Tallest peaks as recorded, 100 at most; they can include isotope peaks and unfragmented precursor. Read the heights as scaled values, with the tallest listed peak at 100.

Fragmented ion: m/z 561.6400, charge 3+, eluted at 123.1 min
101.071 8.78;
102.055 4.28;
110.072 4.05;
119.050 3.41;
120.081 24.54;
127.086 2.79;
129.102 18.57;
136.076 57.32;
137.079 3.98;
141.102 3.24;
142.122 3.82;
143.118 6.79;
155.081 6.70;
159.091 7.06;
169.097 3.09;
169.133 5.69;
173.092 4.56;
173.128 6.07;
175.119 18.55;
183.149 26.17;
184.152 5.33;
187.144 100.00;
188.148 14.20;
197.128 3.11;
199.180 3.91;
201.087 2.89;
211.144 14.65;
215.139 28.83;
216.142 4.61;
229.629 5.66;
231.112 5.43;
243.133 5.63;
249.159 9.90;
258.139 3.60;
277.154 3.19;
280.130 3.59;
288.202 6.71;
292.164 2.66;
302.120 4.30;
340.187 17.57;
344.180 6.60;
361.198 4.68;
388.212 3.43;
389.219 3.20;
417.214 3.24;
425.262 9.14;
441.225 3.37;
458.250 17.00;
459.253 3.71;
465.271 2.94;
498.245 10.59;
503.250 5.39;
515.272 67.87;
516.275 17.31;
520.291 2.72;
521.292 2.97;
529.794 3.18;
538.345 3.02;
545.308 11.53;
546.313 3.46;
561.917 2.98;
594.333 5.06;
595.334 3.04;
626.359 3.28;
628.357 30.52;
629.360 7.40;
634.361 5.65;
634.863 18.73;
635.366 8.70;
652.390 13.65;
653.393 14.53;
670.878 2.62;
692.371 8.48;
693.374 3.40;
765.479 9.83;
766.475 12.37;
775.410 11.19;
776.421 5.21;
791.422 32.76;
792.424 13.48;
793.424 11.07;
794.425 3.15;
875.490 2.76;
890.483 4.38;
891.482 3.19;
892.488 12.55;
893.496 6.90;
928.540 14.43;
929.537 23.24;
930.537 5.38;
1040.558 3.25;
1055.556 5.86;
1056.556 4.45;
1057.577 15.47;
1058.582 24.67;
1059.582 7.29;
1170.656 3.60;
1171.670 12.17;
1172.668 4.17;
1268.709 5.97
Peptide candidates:
1. KYGPVFTVYLGPWR (99%)
Mass error: +0.1 ppm; Intensity explained: 41%; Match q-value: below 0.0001; Precursor neutral mass: 1681.898 Da; Order not fixed by the main ion series: K1-Y2, G3-V5
Assigned peaks:
y4	515.272
imm(Y)	136.076
y6	791.422
y5	628.357
imm(F)	120.081
y1	175.119
y4 13C	516.275
y3	458.250
y6 13C	792.424
b8	892.488
b5	545.308
b7-H2O	775.410
y6 13C2	793.424
y4-NH3	498.245
b6	692.371
y5 13C	629.360
imm(W)	159.091
b8 13C	893.496
b9	1055.556
y3^2	229.629
y2	361.198
b9 13C	1056.556
y7	890.483
imm(Y) 13C	137.079
y3 13C	459.253
y4^2	258.139
b5 13C	546.313
b7-H2O^2	388.212
b6 13C	693.374
y3-NH3	441.225
YGPV internal	417.214
y7 13C	891.482
y6 13C3	794.425
b2	292.164

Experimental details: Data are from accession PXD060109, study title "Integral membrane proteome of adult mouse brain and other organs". In terms of species, the sample is from Mus musculus. Protein digestion was performed with trypsin.